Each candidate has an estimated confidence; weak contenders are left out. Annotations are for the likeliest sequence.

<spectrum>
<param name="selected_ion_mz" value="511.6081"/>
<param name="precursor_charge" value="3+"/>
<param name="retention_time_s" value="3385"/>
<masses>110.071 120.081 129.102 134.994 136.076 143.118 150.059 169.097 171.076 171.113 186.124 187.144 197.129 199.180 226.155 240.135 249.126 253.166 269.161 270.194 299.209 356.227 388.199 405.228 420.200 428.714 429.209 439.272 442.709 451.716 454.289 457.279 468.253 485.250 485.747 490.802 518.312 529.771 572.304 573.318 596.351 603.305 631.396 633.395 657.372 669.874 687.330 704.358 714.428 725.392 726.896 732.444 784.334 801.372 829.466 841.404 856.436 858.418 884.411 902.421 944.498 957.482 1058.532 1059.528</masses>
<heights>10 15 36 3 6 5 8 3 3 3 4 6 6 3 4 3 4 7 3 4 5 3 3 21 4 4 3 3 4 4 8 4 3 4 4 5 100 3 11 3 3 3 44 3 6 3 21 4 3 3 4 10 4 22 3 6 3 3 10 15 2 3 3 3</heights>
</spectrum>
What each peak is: y1 +M = 150.059, y2 +V = 249.126, y3 +R = 405.228, y4 +I = 518.312, y5 +L = 631.396, y6 +T = 732.444, b2 +KG = 186.124, b3 +L = 299.209, b4 +G = 356.227, b5 +T = 457.279, b6 +D = 572.304, b7 +D = 687.330, b8 +N = 801.372, b9 +T = 902.421, b9 2+ = 451.716, y3-NH3 = 388.199, y6-H2O = 714.428, y7-NH3 = 829.466, y9-H2O = 1058.532, y9-H2O 2+ = 529.771, b2-NH3 = 169.097, b9-H2O = 884.411, b9-H2O 2+ = 442.709, int(GL-CO) = 143.118, int(GL) = 171.113, int(IR) = 270.194, y9-H2O isotope = 1059.528
Leading candidate: KGLGTDDNTLIRVM (near certain)
Modified residues: none; Error: -0.2 ppm; Precursor neutral mass: 1531.802 Da; Order not shown by the fragments: K1-G2

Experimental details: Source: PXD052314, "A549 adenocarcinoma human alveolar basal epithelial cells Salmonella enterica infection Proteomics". Species listed for the study: Escherichia coli and Homo sapiens. The sample: strain: A549; material: cells. These peptides were analyzed without prior protease digestion. Recorded with HCD fragmentation (instrument: Orbitrap Exploris 480).